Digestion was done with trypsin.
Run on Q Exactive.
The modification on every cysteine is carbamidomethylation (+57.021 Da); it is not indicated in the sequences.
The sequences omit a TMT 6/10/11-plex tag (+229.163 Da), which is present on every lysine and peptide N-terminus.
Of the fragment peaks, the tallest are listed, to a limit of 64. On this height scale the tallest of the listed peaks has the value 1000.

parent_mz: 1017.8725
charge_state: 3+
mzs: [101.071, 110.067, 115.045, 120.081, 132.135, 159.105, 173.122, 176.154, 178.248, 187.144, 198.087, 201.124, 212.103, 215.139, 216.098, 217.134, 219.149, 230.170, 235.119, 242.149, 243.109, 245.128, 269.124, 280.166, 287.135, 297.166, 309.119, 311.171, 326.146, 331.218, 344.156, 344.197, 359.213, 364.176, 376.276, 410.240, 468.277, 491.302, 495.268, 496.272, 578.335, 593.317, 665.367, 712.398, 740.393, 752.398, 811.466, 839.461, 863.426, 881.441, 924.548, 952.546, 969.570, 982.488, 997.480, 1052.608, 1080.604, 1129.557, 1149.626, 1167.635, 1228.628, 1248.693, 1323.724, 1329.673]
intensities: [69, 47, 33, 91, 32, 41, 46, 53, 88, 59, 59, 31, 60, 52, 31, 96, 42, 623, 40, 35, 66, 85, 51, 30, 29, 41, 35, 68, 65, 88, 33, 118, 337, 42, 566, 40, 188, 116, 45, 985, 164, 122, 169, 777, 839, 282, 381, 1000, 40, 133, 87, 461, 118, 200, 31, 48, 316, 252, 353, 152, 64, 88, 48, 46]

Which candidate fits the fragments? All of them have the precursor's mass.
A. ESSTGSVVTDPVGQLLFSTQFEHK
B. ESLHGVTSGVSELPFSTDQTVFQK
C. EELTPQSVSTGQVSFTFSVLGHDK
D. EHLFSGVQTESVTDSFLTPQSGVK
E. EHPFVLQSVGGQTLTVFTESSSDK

Answer: E
Matched b and y ions by option: 2 for A, 2 for B, 3 for C, 5 for D and 19 for E.

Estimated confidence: 0.99
Fragment matches: b5 at 839.461 | b2 at 496.272 | b4 at 740.393 | a4 at 712.398 | intact tag at 230.170 | y1 at 376.276 | b6 at 952.546 | a5 at 811.466 | b8-H2O at 1149.626 | b1 at 359.213 | b7 at 1080.604 | y5 at 752.398 | y8 at 1129.557 | y7 at 982.488 | a2 at 468.277 | y4 at 665.367 | y3 at 578.335 | b8 at 1167.635 | y6 at 881.441 | int(PFV) at 344.197 | y2 at 491.302 | int(PF-CO) at 217.134 | imm(F) at 120.081 | b9-H2O at 1248.693 | a1 at 331.218 | a6 at 924.548 | int(PF) at 245.128 | imm(Q) at 101.071 | int(GGQ) at 243.109 | y9 at 1228.628 | int(QS-H2O) at 198.087 | int(TL-CO) at 187.144 | int(TL) at 215.139 | int(GQT-H2O) at 269.124 | a7 at 1052.608 | b10 at 1323.724 | y10 at 1329.673 | b3^2+ at 297.166 | y6-H2O at 863.426 | int(HP) at 235.119 | int(LQ) at 242.149 | int(GGQT) at 344.156 | int(TV) at 201.124 | int(QS) at 216.098 | int(GQT) at 287.135